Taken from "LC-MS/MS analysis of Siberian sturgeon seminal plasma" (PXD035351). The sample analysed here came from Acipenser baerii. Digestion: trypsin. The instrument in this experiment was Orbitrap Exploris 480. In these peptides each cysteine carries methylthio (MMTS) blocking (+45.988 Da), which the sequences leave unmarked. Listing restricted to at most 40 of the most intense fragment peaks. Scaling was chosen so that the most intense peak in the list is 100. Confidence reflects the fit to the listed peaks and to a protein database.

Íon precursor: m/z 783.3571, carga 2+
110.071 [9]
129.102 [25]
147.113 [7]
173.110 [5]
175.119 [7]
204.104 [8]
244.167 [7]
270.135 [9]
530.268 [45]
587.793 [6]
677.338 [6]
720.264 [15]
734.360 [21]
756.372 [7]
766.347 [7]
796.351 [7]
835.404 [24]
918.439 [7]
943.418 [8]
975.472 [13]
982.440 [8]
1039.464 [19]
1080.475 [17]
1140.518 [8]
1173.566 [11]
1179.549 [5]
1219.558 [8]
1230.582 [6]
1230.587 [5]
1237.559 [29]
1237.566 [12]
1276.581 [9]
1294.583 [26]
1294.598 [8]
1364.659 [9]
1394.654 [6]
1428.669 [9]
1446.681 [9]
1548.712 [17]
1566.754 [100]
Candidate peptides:
1. GDVGPTGM[Oxidation]TGFP[Oxidation]GGAGR - moderate, 70%
Precursor neutral mass: 1564.700 Da
Assignments: 530.268 (y6), 1294.583 (y14), 835.404 (y9), 734.360 (y8), 1039.464 (y11), 975.472 (y11-CH4SO), 1237.566 (y13), 1173.566 (y13-CH4SO), 1276.581 (y14-H2O), 1219.558 (y13-H2O), 1140.518 (y12), 982.440 (y10), 175.119 (y1), 918.439 (y10-CH4SO), 677.338 (y7), 1230.587 (y14-CH4SO)